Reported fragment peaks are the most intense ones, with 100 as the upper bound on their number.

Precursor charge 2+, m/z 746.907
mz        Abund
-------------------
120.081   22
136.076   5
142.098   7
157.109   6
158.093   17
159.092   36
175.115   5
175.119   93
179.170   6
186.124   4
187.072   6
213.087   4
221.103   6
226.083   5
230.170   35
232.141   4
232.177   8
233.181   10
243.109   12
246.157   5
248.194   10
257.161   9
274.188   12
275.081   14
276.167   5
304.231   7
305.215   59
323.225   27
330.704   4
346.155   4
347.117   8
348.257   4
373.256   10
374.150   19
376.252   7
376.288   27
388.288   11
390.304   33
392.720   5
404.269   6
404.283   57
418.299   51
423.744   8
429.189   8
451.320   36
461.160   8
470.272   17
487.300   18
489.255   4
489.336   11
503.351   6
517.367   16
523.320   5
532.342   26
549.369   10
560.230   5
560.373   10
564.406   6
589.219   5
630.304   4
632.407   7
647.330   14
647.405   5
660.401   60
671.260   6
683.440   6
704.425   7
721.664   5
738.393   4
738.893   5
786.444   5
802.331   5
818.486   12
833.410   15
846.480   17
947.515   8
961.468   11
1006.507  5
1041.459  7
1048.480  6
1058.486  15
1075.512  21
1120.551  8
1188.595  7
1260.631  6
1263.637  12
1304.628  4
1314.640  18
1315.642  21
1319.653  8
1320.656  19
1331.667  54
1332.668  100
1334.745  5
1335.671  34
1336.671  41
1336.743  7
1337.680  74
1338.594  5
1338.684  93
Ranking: {"(tmtpro)-LNQWC(cam)NVVR": 0.99}
Modified residues: a TMTpro tag on the N-terminus and carbamidomethylation on C5
Chemical formula: C59[13C]7H106N18[15N]2O17S
Monoisotopic mass: 1491.7941 Da
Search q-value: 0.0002
Measured neutral mass: 1491.799 Da
Fragment ions:
y1-H2O	157.109
y1-NH3	158.093
imm W	159.092
y1	175.119
y2-NH3	257.161
y2	274.188
tag ion	305.215
y3	373.256
C(cam)NV internal	374.150
a1	390.304
b1	418.299
NQW internal	429.189
WC(cam)N internal	461.160
y4-NH3	470.272
y4	487.300
b2	532.342
WC(cam)NV internal	560.230
NQWC(cam) internal	589.219
y5-NH3	630.304
a3	632.407
y5	647.330
b3	660.401
precursor-NH3(2+)	738.393
precursor-NH3(2+) M+1	738.893
a4	818.486
y6	833.410
b4	846.480
y7	961.468
b5	1006.507
y8-NH3	1058.486
y8	1075.512
b6	1120.551

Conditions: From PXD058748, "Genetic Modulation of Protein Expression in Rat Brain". Sample origin: Rattus norvegicus. Proteins were digested with trypsin. The peptide ions were fragmented by HCD; the mass spectrometer was Orbitrap Fusion.